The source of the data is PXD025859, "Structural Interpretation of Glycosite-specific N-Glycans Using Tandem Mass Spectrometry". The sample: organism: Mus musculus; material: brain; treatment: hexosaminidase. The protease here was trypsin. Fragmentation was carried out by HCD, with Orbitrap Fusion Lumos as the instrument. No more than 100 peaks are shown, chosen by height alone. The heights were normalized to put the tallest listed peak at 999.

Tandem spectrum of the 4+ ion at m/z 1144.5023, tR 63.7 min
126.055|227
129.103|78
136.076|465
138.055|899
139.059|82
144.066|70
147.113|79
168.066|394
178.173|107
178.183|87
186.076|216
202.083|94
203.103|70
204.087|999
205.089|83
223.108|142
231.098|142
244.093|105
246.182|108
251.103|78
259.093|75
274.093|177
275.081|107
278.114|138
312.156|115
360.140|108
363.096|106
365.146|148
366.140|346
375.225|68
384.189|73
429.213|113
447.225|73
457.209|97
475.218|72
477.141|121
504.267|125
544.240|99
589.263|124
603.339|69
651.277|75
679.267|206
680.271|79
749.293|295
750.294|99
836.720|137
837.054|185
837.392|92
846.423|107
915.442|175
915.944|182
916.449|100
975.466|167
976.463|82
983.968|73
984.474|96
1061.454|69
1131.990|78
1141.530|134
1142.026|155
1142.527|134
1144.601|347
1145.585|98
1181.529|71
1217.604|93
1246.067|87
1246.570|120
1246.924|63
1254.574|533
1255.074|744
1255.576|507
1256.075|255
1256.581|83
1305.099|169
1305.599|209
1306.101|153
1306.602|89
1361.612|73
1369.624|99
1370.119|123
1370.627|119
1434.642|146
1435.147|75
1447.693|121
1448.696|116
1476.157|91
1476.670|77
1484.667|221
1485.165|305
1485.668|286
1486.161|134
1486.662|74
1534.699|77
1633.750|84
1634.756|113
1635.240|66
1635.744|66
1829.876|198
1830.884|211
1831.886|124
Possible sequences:
#1 (-17.03)-QISYNC(+57.02)SDLDQSNVTEETPEGEEHPVADTENKENEVEEVK (near certain)
PTMs: cyclisation to pyroglutamate on the N-terminus and carbamidomethylation on C6
Calculated mass: 4573.9675 Da
Precursor error: +2.8 ppm
Explained intensity: 60%
Protein: SERPINE1 mRNA-binding protein 1 (Serbp1, Q9CY58)
Residues: 241-280
Order not fixed by the main ion series: Q1-S3, S7-V14, T15-E16, P19-E20, G21-E23, P25-V26, A27-D28, T29-E30, N31-K32, N34-E35
Fragment matches: {"129.10": "y(1)-H2O", "136.08": "imm(Y)", "147.11": "y(1)", "246.18": "y(2)", "312.16": "b(3)", "360.14": "internal TEE", "363.10": "internal C(+57.02)SD", "365.15": "internal SYN", "375.23": "y(3)", "429.21": "internal QSNV", "447.23": "a(4)", "457.21": "b(4)-H2O", "475.22": "b(4)", "477.14": "internal NC(+57.02)SD", "504.27": "y(4)", "589.26": "b(5)", "603.34": "y(5)", "679.27": "internal PEGEEH", "680.27": "internal PEGEEH M+1", "749.29": "b(6)", "750.29": "b(6) M+1", "836.72": "y(22)(3+)", "837.05": "y(22)(3+) M+1", "837.39": "y(22)(3+) M+2", "846.42": "y(7)", "915.44": "y(16)(2+)", "915.94": "y(16)(2+) M+1", "916.45": "y(16)(2+) M+2", "975.47": "y(8)", "976.46": "y(8) M+1", "983.97": "y(17)(2+)", "984.47": "y(17)(2+) M+1", "1141.53": "y(20)(2+)", "1142.03": "y(20)(2+) M+1", "1142.53": "y(20)(2+) M+2", "1217.60": "y(10)", "1246.07": "y(22)-NH3(2+)", "1246.57": "y(22)-NH3(2+) M+1", "1254.57": "y(22)(2+)", "1255.07": "y(22)(2+) M+1", "1255.58": "y(22)(2+) M+2", "1256.08": "y(22)(2+) M+3", "1305.10": "y(23)(2+)", "1305.60": "y(23)(2+) M+1", "1306.10": "y(23)(2+) M+2", "1306.60": "y(23)(2+) M+3", "1369.62": "y(24)(2+)", "1370.12": "y(24)(2+) M+1", "1370.63": "y(24)(2+) M+2", "1447.69": "y(12)", "1448.70": "y(12) M+1", "1484.67": "y(26)(2+)", "1485.17": "y(26)(2+) M+1", "1485.67": "y(26)(2+) M+2", "1486.16": "y(26)(2+) M+3", "1633.75": "y(14)", "1634.76": "y(14) M+1", "1829.88": "y(16)", "1830.88": "y(16) M+1", "1831.89": "y(16) M+2"}